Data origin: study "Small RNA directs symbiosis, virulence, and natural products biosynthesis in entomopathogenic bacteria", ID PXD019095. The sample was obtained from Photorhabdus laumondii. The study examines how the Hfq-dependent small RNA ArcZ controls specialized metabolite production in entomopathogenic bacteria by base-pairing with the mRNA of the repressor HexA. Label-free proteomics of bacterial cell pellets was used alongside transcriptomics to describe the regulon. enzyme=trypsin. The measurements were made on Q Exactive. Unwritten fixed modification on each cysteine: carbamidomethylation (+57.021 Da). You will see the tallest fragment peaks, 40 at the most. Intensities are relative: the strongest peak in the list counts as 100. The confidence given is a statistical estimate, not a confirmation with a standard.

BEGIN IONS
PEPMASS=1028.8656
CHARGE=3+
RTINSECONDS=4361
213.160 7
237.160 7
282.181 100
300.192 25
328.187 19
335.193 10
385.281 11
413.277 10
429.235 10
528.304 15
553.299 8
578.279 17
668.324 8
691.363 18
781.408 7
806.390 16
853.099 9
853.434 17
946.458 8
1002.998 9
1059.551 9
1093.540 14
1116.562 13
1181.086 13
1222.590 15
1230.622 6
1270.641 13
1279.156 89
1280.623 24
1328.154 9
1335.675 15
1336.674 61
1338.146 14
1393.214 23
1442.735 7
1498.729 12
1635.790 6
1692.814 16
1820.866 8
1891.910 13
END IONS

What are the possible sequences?
#1 VTVIDPVENLLAQGHYLESTVDINESTK: firm

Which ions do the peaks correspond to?
213.16 = internal VI | 282.18 = b3-18 | 300.19 = b3 | 328.19 = internal VID | 335.19 = y3 | 385.28 = a4 | 413.28 = b4 | 429.24 = internal TVID | 528.30 = b5 | 553.30 = internal PVENL | 578.28 = y5 | 691.36 = y6 | 806.39 = y7 | 946.46 = y17^2 | 1003.00 = y18^2 | 1059.55 = y19^2 | 1093.54 = y10 | 1116.56 = y20^2 | 1181.09 = y21^2 | 1222.59 = y11 | 1230.62 = y22^2 | 1270.64 = y23-17^2 | 1279.16 = y23^2 | 1328.15 = y24-17^2 | 1335.68 = y12 | 1336.67 = y24^2 | 1393.21 = y25^2 | 1442.74 = y26^2 | 1498.73 = y13 | 1635.79 = y14 | 1692.81 = y15 | 1820.87 = y16 | 1891.91 = y17

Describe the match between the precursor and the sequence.
The calculated m/z is 1028.8627, so the error is +2.8 ppm.